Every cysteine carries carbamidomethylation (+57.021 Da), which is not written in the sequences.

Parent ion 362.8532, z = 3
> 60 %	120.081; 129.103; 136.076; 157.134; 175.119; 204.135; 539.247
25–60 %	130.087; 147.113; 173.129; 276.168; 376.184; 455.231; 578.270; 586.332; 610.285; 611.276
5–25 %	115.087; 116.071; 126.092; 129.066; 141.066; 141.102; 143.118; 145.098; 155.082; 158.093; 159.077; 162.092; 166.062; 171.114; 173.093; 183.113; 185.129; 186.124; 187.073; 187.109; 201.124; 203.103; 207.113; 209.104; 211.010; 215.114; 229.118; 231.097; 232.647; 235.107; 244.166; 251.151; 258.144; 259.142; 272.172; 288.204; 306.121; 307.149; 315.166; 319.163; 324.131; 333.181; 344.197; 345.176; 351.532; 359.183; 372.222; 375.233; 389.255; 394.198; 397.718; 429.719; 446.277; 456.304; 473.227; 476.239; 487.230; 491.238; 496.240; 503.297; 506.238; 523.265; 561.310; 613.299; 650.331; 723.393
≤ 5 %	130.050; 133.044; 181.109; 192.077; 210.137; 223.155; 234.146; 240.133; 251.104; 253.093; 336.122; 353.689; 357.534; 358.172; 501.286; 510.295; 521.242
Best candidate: LDAHM[Oxidation]QSLR
Estimated probability: 0.90
Next best: n/a
Modified residues: oxidation on M5 | Monoisotopic mass: 1085.5288 Da | Mass error: +8.3 ppm | Share of listed intensity explained: 17% | Bond coverage: 8 of 8 | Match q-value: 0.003
Peak identities: y1-17 at 158.093, y1 at 175.119, a2 at 201.124, b2 at 229.118, y2 at 288.204, y3 at 375.233, y6(2+) at 394.198, y7-64(2+) at 397.718, y7(2+) at 429.719, y8-64(2+) at 455.231, y8(2+) at 487.230, y4 at 503.297, y5-64 at 586.332, y5 at 650.331, y6-64 at 723.393

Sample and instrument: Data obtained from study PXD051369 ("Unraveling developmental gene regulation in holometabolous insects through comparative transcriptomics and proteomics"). Source organism: Bombyx mori. Recorded for this sample: material: whole animal; time: pupa, day 3 post-pupation; stage: pupa. The proteins had been digested by trypsin. Fragmentation: HCD; instrument: Orbitrap Exploris 480.